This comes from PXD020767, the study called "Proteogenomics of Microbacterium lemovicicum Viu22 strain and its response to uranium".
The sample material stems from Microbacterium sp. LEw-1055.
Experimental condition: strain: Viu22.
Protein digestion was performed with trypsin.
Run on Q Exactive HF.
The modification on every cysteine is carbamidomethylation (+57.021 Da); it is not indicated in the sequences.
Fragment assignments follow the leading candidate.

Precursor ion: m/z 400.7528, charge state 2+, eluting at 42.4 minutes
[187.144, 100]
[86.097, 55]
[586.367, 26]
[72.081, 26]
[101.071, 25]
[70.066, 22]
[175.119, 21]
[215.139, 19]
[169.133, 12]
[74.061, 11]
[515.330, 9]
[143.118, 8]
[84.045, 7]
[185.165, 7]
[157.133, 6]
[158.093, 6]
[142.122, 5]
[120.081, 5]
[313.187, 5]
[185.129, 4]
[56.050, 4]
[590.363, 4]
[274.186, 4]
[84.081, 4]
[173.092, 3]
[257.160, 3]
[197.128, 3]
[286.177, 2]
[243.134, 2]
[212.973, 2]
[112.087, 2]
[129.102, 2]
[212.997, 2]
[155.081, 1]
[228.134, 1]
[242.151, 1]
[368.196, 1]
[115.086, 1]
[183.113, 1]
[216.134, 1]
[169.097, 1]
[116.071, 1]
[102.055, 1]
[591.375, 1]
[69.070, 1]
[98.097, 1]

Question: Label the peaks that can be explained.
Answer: 72.081: Imm-V | 74.061: a1 | 84.045: Imm-Q-NH3 | 86.097: Imm-L/I | 101.071: Imm-Q | 112.087: Imm-R-NH3 | 157.133: int LA-CO | 158.093: y1-NH3 | 175.119: y1 | 185.129: int LA | 187.144: a2 | 197.128: b2-H2O | 215.139: b2 | 228.134: int QV | 242.151: int LQ | 257.160: y2-NH3 | 274.186: y2 | 286.177: b3 | 313.187: int ALQ | 515.330: y4 | 586.367: y5

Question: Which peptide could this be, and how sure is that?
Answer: TLALQVR (95%)

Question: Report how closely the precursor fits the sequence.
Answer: m/z (calc) = 400.7531; error = -0.7 ppm.

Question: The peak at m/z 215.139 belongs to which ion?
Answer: It is b2 at m/z 215.139: the first 2 residues (TL), charge 1+.

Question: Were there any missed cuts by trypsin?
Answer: None were missed.

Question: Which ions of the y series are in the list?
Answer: y1, y2, y4 and y5.